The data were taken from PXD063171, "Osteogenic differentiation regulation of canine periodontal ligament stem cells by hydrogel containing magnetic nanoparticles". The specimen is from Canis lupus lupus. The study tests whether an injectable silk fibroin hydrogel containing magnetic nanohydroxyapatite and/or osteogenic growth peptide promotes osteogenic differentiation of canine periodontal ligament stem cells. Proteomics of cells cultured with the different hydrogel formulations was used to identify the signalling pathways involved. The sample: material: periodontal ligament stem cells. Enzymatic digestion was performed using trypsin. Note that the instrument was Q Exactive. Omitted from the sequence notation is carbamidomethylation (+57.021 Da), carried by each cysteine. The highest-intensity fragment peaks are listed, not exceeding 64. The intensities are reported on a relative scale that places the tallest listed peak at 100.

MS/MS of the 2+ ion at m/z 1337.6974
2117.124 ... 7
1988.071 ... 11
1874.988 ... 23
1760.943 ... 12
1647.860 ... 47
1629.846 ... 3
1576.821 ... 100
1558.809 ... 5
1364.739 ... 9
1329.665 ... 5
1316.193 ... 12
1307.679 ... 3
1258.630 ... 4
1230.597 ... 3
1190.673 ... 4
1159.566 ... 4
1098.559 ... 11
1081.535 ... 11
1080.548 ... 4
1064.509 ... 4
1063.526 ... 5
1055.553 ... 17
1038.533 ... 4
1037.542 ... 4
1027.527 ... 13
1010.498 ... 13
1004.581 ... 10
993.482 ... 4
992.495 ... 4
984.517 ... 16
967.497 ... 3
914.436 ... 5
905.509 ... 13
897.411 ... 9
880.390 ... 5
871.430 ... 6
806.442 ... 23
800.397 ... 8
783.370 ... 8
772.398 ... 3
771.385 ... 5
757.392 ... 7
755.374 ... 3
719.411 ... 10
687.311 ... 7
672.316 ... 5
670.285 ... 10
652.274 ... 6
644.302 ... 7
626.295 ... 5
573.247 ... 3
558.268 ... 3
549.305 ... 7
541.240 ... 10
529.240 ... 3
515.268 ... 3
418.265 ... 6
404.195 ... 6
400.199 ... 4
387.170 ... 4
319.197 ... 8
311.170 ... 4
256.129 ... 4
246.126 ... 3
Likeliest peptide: TGPMK(carb)EINLAPDSSSVVVSGLMVATK (0.90)
Monoisotopic mass: 2673.3717 Da | Precursor error: +3.2 ppm | Intensity explained: 73% | Cleavages seen: 17 of 25 | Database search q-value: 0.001 | Residues the ladder does not order: T1-P3, P11-D12, S15-V16, G20-L21, A24-K26
Fragment assignments:
256.129,b3
319.197,y3
387.170,b4
400.199,internal PMK(carb)
418.265,y4
529.240,internal PMK(carb)E
541.240,b5-NH3
549.305,y5
558.268,b5
573.247,internal PDSSSV
670.285,b6-NH3
687.311,b6
719.411,y7
772.398,a7
783.370,b7-NH3
800.397,b7
806.442,y8
897.411,b8-NH3
905.509,y9
914.436,b8
1004.581,y10
1010.498,b9-NH3
1027.527,b9
1080.548,b10-H2O
1081.535,b10-NH3
1098.559,b10
1190.673,y12
1364.739,y14
1558.809,y16-H2O
1576.821,y16
1629.846,y17-H2O
1647.860,y17
1760.943,y18
1874.988,y19
1988.071,y20
2117.124,y21